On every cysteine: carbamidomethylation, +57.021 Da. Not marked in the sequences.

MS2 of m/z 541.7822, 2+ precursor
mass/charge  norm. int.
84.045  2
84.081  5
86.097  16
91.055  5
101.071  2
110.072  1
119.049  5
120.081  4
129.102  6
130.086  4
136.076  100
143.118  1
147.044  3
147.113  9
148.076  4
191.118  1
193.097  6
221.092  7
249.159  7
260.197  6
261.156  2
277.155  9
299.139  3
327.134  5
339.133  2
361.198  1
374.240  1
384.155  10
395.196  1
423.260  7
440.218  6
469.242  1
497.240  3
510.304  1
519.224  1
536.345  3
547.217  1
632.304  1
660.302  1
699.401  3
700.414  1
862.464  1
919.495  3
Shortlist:
  YGYYIYIK [99%]
Mods: none
Molecular formula: C56H75N9O13
Calculated mass: 1081.5484 Da
Matched intensity: 85%
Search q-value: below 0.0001
Precursor neutral mass: 1081.550 Da
Order not fixed by the main ion series: none
Peak labels:
147.113 → y1
260.197 → y2
423.260 → y3
536.345 → y4
699.401 → y5
862.464 → y6
919.495 → y7
221.092 → b2
384.155 → b3
547.217 → b4
660.302 → b5
129.102 → y1-H2O
130.086 → y1-NH3
193.097 → a2
519.224 → a4
632.304 → a5
249.159 → internal YI-CO
277.155 → internal YI
299.139 → internal YY-CO
327.134 → internal YY
440.218 → internal YYI
497.240 → internal GYYI
84.081 → K-NH3 immonium
86.097 → L/I immonium
136.076 → Y immonium

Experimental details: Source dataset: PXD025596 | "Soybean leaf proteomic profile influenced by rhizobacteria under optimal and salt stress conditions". Sample species: Glycine max. The sample: material: leaf; setting: growth chamber, vermiculite; time: 28 days after planting. Digestion enzyme: trypsin. Instrument | Q Exactive HF.